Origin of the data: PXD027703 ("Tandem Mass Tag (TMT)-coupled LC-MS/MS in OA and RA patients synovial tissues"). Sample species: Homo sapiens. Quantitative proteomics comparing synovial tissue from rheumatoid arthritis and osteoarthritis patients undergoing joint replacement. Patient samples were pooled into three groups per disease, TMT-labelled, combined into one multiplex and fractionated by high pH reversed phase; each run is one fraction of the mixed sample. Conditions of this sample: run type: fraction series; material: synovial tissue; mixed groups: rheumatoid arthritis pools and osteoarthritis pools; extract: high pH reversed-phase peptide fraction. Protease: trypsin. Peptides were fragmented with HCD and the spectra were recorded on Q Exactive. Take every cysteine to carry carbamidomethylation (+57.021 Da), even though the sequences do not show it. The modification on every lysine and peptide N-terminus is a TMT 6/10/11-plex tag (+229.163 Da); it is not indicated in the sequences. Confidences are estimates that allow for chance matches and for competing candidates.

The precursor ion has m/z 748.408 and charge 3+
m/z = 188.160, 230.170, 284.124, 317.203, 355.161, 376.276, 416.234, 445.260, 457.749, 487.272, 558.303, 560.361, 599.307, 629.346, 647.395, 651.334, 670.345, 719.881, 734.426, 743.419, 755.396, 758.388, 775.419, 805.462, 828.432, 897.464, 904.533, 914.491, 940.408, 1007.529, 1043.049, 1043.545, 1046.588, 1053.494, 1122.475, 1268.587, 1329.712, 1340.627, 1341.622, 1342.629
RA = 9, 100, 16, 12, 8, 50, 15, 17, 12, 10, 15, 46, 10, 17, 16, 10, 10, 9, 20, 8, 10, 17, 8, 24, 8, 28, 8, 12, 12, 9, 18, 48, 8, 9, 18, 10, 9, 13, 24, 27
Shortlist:
1) GEAAAERPGEAAVASSPSK - secure, 99%
Mods: only the fixed ones
Elemental formula: C89[13C]8H161N25[15N]2O33
Theoretical neutral mass: 2242.1959 Da
Explained intensity: 64%
Bond coverage: 13 of 18
Protein: Myristoylated alanine-rich C-kinase substrate (MARCKS, P29966)
Protein positions: 12-30
Organism: Homo sapiens
Fragment annotation:
376.276,y1
560.361,y3
647.395,y4
734.426,y5
805.462,y6
904.533,y7
1329.712,y12
743.419,y13++
416.234,b2
487.272,b3
558.303,b4
629.346,b5
758.388,b6
914.491,b7
457.749,b7++
599.307,b10++
670.345,b12++
719.881,b13++
755.396,b14++
897.464,b7-NH3
284.124,int(PGE)
355.161,int(PGEA)
230.170,whole tag